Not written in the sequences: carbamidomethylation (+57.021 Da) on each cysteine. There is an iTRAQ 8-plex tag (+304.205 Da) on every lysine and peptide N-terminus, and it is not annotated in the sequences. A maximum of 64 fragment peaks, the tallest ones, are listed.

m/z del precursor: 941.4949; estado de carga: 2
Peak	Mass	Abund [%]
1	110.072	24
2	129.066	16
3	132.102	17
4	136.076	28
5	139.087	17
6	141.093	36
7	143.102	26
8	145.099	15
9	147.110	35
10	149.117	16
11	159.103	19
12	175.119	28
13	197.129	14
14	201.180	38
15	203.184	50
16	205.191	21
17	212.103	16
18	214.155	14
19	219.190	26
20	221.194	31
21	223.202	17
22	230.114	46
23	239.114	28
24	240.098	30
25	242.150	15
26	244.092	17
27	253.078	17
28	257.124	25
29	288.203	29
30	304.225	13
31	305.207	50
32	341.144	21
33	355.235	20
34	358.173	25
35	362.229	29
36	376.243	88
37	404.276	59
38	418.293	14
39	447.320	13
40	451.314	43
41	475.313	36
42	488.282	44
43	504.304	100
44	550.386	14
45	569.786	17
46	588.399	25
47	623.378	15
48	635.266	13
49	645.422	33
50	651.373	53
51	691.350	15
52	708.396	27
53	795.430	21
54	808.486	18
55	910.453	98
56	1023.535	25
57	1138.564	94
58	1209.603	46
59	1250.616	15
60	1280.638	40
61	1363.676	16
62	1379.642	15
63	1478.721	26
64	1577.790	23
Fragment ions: 175.119 is y1+ | 288.203 is y2+ | 488.282 is y4+ | 1250.616 is y11+ | 1379.642 is y12+ | 1478.721 is y13+ | 404.276 is b1+ | 1577.790 is b12-NH3+
Peptide candidates: {"VVESMQSTLDAEIR": "fairly high"}
PTMs: only the fixed ones
Molecular formula: C72[13C]7H136N21[15N]O28S
Precursor mass error: -3.6 ppm
Neutral mass: 1880.975 Da

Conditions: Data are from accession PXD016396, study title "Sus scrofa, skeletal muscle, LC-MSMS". Organism of origin: Sus scrofa domesticus. Muscle lysed in SDS/urea buffer with PMSF, reduced with TCEP, alkylated with iodoacetamide, trypsin digested, iTRAQ 8-plex labelled, pooled and fractionated; nano-LC-MS/MS on an Orbitrap instrument. Conditions of this sample: run type: fraction series; strain: Duroc x Landrace x Large White crossbred; material: longissimus dorsi skeletal muscle; multiplexed diets: control (1.31% lysine), lysine deficiency (0.83% lysine), lysine rescue, pooled reference; fraction: 14. Protease used: trypsin. Measured on Orbitrap Fusion (HCD).